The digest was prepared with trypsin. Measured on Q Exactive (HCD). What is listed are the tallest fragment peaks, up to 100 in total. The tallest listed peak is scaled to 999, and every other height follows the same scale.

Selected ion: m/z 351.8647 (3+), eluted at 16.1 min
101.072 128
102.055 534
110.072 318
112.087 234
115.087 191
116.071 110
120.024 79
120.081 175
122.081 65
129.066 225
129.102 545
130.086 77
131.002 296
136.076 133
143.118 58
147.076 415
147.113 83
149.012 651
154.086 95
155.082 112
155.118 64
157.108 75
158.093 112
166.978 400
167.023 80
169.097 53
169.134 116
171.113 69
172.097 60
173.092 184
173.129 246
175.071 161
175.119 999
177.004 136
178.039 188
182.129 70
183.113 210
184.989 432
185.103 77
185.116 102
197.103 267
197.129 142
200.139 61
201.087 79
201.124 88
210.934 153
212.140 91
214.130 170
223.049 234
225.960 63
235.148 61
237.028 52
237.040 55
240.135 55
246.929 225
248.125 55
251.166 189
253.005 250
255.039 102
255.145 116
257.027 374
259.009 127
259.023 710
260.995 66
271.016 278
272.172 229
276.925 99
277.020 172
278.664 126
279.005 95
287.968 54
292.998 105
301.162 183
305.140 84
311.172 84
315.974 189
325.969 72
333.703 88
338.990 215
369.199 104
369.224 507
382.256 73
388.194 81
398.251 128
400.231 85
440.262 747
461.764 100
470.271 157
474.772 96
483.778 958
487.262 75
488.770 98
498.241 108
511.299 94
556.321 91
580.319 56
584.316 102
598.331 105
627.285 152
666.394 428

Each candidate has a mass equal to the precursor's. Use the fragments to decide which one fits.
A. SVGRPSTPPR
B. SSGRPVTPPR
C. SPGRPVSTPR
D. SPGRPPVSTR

It's B: SSGRPVTPPR. Per candidate, the matched b and y ions number 8 for A, 12 for B, 3 for C and 2 for D.

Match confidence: 0.99
Fragment ions: imm(R-NH3) 112.09; a_2 147.08; y_1-H2O 157.11; y_1-NH3 158.09; b_2 175.07; y_1 175.12; y_3++ 185.12; y_2-NH3 255.15; y_2 272.17; internal SGR 301.16; y_6++ 333.70; y_3 369.22; b_4 388.19; y_8++ 440.26; y_4 470.27; y_9-H2O++ 474.77; y_9++ 483.78; a_6 556.32; b_6 584.32; y_6 666.39